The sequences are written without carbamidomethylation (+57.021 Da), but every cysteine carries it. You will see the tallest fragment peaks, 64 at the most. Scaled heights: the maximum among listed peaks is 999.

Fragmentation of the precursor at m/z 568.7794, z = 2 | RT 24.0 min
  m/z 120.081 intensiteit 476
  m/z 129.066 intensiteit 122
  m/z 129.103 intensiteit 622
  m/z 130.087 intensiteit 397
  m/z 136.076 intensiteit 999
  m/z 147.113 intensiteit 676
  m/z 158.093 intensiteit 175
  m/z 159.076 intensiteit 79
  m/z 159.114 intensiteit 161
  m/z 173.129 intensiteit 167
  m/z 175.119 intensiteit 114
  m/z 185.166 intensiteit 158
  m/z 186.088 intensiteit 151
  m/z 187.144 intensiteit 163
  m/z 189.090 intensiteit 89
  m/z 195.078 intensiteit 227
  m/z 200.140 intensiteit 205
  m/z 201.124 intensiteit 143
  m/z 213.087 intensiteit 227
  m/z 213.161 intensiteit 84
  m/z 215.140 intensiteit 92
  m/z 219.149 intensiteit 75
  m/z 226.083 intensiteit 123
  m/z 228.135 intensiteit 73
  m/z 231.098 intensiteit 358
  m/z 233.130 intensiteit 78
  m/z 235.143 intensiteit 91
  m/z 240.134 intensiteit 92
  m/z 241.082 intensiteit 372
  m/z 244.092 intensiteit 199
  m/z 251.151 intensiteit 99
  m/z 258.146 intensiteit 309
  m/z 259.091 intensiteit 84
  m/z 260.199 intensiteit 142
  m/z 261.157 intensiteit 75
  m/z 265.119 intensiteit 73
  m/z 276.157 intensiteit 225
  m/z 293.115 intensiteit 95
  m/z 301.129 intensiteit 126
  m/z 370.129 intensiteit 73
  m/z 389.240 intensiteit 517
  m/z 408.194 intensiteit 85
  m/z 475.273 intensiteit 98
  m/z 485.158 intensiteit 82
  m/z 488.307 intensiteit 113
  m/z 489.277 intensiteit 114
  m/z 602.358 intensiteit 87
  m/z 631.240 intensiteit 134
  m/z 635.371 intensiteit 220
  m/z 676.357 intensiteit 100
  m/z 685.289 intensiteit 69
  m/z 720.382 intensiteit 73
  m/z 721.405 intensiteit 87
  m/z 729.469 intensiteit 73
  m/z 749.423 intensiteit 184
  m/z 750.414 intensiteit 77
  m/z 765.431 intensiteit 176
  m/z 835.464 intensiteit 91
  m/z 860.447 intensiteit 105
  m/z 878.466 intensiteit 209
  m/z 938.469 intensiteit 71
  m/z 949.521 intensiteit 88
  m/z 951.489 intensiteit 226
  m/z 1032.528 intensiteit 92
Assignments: y(1) (147.11); y(2) (276.16); y(3) (389.24); y(4) (488.31); y(5) (635.37); y(6) (749.42); y(7) (878.47); b(2) (259.09); y(1)-H2O (129.10); y(1)-NH3 (130.09); y(2)-H2O (258.15); y(7)-H2O (860.45); b(2)-H2O (241.08); b(3)-H2O (370.13); b(4)-NH3 (485.16); b(5)-H2O (631.24); a(2) (231.10); F immonium (120.08)
Suggested sequence: EEENFVLEK
ID confidence: 99%
Modifications: none | Chemical formula: C50H77N11O19 | Calculated mass: 1135.5397 Da | Mass error: +4.0 ppm | Cleavages seen: 7 of 8 | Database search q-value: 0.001 | Stretches of unproven order: none

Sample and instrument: Sample conditions: organism: Plasmodium falciparum; strain: NF54; extract: streptavidin pull-down of biotinylated proteins; method: nanoLC-MS/MS Orbitrap Exploris 480 DDA positive mode. The protein sample was treated with trypsin for digestion. The spectra were recorded with HCD fragmentation.